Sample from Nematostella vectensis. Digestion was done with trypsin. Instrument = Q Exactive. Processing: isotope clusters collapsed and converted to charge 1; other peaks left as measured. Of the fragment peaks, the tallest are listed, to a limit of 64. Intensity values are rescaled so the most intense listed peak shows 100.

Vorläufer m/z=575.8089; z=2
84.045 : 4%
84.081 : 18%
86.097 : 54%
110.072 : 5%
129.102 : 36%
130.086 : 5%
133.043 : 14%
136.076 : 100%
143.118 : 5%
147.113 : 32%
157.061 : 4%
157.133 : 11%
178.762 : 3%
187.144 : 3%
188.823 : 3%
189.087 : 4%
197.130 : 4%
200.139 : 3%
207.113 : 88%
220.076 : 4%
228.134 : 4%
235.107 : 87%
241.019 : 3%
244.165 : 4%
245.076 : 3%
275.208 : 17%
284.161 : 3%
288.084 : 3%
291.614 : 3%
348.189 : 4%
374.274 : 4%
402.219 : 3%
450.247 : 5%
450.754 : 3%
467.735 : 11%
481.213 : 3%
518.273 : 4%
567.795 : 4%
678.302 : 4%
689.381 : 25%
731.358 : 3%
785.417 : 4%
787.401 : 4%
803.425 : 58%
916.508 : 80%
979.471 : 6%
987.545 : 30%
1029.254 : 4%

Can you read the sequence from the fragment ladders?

Taking the precursor at m/z 575.8089 with its charge of 2+, we get a neutral mass of 1149.603 Da.

Start at 19.018 (water plus a proton) and follow the y series from the C-terminus:
y1 147.113: +128.095 = K
y2 275.208: +128.095 = K
y3 374.274: +99.066 = V
y ion 689.381: +315.107 = perhaps E + W (order unknown)
y ion 803.425: +114.044 = N
y ion 916.508: +113.083 = L/I
y ion 987.545: +71.037 = A
From the last y ion up to MH+: 163.07 = Y

Beginning at a proton (1.007), read the b ions from the N-terminus:
b2 235.107: +234.100 = perhaps A + Y, or F + S, or H + P (order unknown)
b3 348.189: +113.082 = L/I

Partial sequence: YALN(315.107 Da)VKK. Each L may be isoleucine.

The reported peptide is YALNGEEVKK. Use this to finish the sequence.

GEE accounts for the 315.107 gap (calc. 315.107).
Calculated mass 1149.603 Da; observed 1149.603 Da.

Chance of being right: 0.99
Explained peaks: Imm-Y (136.076), a2+ (207.113), b2+ (235.107), y8+ (916.508), y7+ (803.425), Imm-L/I (86.097), y1-H2O+ (129.102), y1+ (147.113), y9+ (987.545), y6+ (689.381), Imm-K-NH3 (84.081), y2+ (275.208), y1-NH3+ (130.086), y8-NH3++ (450.247), Imm-E-H2O (84.045), y7-H2O+ (785.417), b3+ (348.189), y3+ (374.274), LN internal (228.134), y7++ (402.219), LN-CO internal (200.139)